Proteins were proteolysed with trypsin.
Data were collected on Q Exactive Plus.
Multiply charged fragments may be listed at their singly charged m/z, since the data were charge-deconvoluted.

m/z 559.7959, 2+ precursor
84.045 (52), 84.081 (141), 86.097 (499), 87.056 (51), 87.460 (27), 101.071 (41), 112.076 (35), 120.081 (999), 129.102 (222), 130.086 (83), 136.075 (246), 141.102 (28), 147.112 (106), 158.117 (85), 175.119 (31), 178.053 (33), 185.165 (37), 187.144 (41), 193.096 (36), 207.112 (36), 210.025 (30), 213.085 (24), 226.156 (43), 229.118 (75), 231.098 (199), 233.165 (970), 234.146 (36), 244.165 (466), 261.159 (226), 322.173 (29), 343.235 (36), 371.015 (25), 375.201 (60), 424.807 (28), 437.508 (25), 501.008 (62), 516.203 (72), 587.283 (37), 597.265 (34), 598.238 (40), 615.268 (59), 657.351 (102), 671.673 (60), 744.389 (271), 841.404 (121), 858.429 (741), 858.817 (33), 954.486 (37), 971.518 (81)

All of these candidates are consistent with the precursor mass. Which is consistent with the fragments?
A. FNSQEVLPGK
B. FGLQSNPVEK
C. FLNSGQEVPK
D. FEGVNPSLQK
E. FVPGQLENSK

Candidate C, FLNSGQEVPK.

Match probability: 0.99
Peak labels: y1 147.112; y2 244.165; y3 343.235; y6 657.351; y7 744.389; y8 858.429; y9 971.518; b2 261.159; b3 375.201; y1-H2O 129.102; y1-NH3 130.086; y2-H2O 226.156; y8-NH3 841.404; a2 233.165; internal EV 229.118; Imm-E-H2O 84.045; Imm-K-NH3 84.081; Imm-L/I 86.097; Imm-N 87.056; Imm-Q 101.071; Imm-F 120.081